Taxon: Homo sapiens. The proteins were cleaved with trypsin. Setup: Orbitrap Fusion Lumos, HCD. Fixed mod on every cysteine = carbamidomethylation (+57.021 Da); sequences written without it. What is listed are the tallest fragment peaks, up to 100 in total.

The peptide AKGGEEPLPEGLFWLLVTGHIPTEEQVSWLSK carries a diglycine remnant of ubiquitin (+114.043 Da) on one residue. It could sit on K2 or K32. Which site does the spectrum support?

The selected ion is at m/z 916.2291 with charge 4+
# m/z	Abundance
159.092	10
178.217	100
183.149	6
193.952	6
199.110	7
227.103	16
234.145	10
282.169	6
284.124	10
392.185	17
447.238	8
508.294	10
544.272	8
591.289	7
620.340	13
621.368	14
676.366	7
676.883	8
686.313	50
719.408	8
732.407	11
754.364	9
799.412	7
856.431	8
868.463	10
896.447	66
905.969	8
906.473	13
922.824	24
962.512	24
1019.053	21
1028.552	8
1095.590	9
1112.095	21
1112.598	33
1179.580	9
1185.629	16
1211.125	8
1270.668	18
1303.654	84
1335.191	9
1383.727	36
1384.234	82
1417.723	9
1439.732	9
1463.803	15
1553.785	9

K2, not K32, is consistent with b6 at 686.313, b8 at 896.447 and y11 at 1303.654. It sits on K2: AK[+114.0429]GGEEPLPEGLFWLLVTGHIPTEEQVSWLSK.

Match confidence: 99%
Assignments:
- imm W, 159.092
- internal PT, 199.110
- internal EP, 227.103
- y2, 234.145
- internal PEG, 284.124
- b7++, 392.185
- internal LFW, 447.238
- y9-H2O++, 544.272
- y5, 620.340
- b6, 686.313
- y6, 719.408
- y15++, 856.431
- b8, 896.447
- y16++, 905.969
- y16++ isotope, 906.473
- y24+++, 922.824
- y17++, 962.512
- y18++, 1019.053
- y19++, 1112.095
- y19++ isotope, 1112.598
- y20++, 1185.629
- y11, 1303.654
- y23++, 1335.191
- y24++, 1383.727
- y24++ isotope, 1384.234
- y13, 1553.785